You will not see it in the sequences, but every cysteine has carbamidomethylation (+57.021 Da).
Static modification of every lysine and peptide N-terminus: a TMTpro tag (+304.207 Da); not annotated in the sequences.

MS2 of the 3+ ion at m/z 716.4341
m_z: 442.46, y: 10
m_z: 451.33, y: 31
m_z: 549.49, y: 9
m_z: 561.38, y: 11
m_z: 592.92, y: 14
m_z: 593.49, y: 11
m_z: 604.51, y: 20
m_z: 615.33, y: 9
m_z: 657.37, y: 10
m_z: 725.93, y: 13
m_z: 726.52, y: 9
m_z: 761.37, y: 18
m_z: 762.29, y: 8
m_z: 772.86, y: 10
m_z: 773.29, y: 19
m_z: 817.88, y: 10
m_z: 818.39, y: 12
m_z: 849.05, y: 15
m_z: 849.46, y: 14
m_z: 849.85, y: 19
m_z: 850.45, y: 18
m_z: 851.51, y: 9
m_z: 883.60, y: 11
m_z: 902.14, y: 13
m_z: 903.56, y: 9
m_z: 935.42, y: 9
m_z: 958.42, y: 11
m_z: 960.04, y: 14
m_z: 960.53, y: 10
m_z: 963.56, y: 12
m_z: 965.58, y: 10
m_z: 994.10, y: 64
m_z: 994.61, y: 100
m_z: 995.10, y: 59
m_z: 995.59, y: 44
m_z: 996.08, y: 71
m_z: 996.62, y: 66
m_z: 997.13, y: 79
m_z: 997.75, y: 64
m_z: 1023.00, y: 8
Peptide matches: {"ALDDMISTLKK": 0.99}
Mods: only the fixed ones; Calculated monoisotopic mass: 2146.2853 Da; Precursor mass error: -2.3 ppm; Intensity explained: 23%; Bonds covered: 7 of 10; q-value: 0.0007; Taxon: Homo sapiens
What each peak is: 442.46 [y2^2], 451.33 [y1], 549.49 [y4^2], 592.92 [y5^2], 604.51 [b3], 772.86 [y8^2], 849.05 [b10^2], 850.45 [b5], 851.51 [b5+i], 883.60 [y2], 963.56 [b6], 996.62 [y3]

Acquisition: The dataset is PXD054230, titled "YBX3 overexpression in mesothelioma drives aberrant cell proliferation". Species of origin: Homo sapiens. The study examines changes in RNA-binding proteins in malignant pleural mesothelioma using orthogonal organic phase separation (OOPS). Interfaces (RNA-bound proteins) and inputs (total proteome) of three patient-derived mesothelioma cell lines and healthy primary control cells grown under standard conditions were TMT-multiplexed and analysed, with each deposited result covering all cell lines. The sample: material: cultured cells; mixed conditions: mesothelioma patient-derived cell lines 7T, 8T, 13T and healthy primary control cells. Digestion was done with trypsin. MS/MS on Orbitrap Fusion Lumos, fragmentation by CID. Low-resolution MS/MS; allow 0.5 m/z on fragment masses.